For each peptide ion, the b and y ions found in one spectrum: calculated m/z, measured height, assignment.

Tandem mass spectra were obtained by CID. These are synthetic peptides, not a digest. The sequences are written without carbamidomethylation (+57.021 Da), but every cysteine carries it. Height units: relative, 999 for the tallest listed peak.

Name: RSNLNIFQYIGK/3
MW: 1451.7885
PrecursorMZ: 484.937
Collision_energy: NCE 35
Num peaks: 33
147.113 24 y1
159.113 2 y3^2+
204.134 185 y2
236.137 48 b4^2+
240.644 7 y4^2+
244.140 20 b2
293.159 231 b5^2+
304.674 81 y5^2+
317.218 60 y3
349.701 714 b6^2+
358.183 145 b3
378.208 601 y6^2+
423.235 220 b7^2+
434.750 292 y7^2+
471.267 181 b4
480.282 207 y4
487.264 2 b8^2+
491.771 39 y8^2+
548.313 15 y9^2+
568.796 189 b9^2+
585.310 702 b5
605.335 148 y10^2+
608.340 720 y5
625.338 386 b10^2+
648.851 6 y11^2+
653.849 82 b11^2+
698.394 457 b6
755.409 999 y6
845.463 16 b7
868.493 120 y7
973.521 5 b8
982.536 9 y8
1136.585 19 b9

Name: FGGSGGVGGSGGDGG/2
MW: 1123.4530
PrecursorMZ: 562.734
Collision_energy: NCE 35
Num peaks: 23
205.097 43 b2
248.088 161 y3
262.119 120 b3
305.109 230 y4
349.151 134 b4
362.131 419 y5
406.172 172 b5
449.163 423 y6
463.194 253 b6
506.184 885 y7
619.283 525 b8
662.274 249 y9
676.305 516 b9
719.295 266 y10
763.337 581 b10
776.317 302 y11
820.358 215 b11
863.349 999 y12
877.380 258 b12
920.370 305 y13
977.392 37 y14
992.407 32 b13
1049.428 23 b14

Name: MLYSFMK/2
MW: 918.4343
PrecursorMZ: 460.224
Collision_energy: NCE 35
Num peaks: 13
147.113 6 y1
245.132 248 b2
278.153 6 y2
338.162 8 y5^2+
394.704 7 y6^2+
408.195 30 b3
425.222 15 y3
495.227 3 b4
512.254 78 y4
642.296 3 b5
675.317 999 y5
773.336 11 b6
788.401 208 y6

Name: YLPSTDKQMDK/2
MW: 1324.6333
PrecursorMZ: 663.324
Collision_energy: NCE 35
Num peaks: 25
262.140 7 y2
277.155 31 b2
325.171 2 y5^2+
374.207 1 b3
393.180 5 y3
403.208 2 b7^2+
433.208 5 y7^2+
461.239 3 b4
476.724 8 y8^2+
521.239 11 y4
525.250 999 y9^2+
562.287 2 b5
581.792 23 y10^2+
590.271 1 b10^2+
649.334 47 y5
677.314 6 b6
764.361 15 y6
805.409 4 b7
865.408 25 y7
933.468 5 b8
952.440 17 y8
1049.493 231 y9
1064.508 7 b9
1162.577 2 y10
1179.535 19 b10

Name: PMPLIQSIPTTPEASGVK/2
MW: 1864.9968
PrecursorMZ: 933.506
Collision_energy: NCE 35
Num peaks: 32
303.203 2 y3
326.153 3 b3
390.235 9 y4
439.237 35 b4
445.235 1 y9^2+
461.272 12 y5
550.303 11 y11^2+
552.321 64 b5
590.314 3 y6
680.380 94 b6
687.367 93 y7
714.391 5 y14^2+
767.412 52 b7
788.415 23 y8
819.459 355 y16^2+
880.496 196 b8
884.979 10 y17^2+
889.463 19 y9
977.549 8 b9
986.515 999 y10
1078.597 7 b10
1099.599 91 y11
1179.644 24 b11
1186.631 137 y12
1314.690 116 y13
1405.740 4 b13
1427.774 26 y14
1476.777 7 b14
1540.858 4 y15
1563.809 4 b15
1637.911 7 y16
1719.899 5 b17